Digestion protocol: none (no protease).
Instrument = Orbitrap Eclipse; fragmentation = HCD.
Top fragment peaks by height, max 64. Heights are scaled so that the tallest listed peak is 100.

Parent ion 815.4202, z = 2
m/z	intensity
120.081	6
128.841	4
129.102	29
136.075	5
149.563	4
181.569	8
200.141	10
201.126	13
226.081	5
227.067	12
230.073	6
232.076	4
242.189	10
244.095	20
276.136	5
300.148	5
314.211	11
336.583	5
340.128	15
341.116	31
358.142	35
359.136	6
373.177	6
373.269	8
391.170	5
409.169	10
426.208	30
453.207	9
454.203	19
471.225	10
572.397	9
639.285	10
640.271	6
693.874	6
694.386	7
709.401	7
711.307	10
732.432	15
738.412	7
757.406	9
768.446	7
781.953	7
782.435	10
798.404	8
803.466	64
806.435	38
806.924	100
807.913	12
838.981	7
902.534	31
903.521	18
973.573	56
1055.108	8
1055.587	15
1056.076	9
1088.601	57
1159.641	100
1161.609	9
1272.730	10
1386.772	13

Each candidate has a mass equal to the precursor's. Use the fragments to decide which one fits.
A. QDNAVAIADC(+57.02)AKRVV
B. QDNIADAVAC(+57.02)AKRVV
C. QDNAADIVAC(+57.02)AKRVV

The answer is B. Matches (b and y ions) = 7 for A, 12 for B and 9 for C.

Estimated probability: 99%
Peak annotations: precursor-NH3²⁺ (806.924), y11 (1159.641), y7 (803.466), y10 (1088.601), y9 (973.573), precursor-H2O²⁺ (806.435), b3 (358.142), b3-NH3 (341.116), y8 (902.534), b2 (244.095), b4-NH3 (454.203), y6 (732.432), b3-H2O (340.128), y13 (1386.772), b2-NH3 (227.067), AK internal (200.141), b4 (471.225), b7-NH3 (711.307), b6-H2O (639.285), y12 (1272.730), b4-H2O (453.207), y5 (572.397), b6-NH3 (640.271), b2-H2O (226.081)